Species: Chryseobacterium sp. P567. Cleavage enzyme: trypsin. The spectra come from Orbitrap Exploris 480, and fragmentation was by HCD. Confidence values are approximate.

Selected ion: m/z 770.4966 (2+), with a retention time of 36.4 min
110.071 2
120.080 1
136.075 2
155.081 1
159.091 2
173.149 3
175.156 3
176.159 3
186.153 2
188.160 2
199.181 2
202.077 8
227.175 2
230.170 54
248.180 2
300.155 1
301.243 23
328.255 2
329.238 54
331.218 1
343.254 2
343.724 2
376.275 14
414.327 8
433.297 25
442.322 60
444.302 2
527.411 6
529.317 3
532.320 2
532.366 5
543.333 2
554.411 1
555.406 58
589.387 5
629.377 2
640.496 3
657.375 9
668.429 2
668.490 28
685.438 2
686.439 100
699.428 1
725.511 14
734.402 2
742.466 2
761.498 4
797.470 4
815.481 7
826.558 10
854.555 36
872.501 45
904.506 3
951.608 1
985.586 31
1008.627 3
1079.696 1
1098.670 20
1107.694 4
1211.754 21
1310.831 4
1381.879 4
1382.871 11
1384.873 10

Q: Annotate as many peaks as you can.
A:
376.28: y1
433.30: y2
532.37: y3
589.39: y4
686.44: y5
343.72: y5^2
815.48: y6
872.50: y7
985.59: y8
1098.67: y9
1211.75: y10
329.24: b1
442.32: b2
555.41: b3
668.49: b4
725.51: b5
854.56: b6
951.61: b7
1008.63: b8
1107.69: b9
797.47: y6-H2O
301.24: a1
414.33: a2
527.41: a3
640.50: a4
826.56: a6
1079.70: a9
761.50: p-H2O^2
155.08: PG internal
199.18: II-CO internal
227.18: II internal
300.16: IGE internal
230.17: tag ion

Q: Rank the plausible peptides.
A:
1) (tmt)-VIIIGEPGVGK(tmt) 99%

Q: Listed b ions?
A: b1, b2, b3, b4, b5, b6, b7, b8 and b9.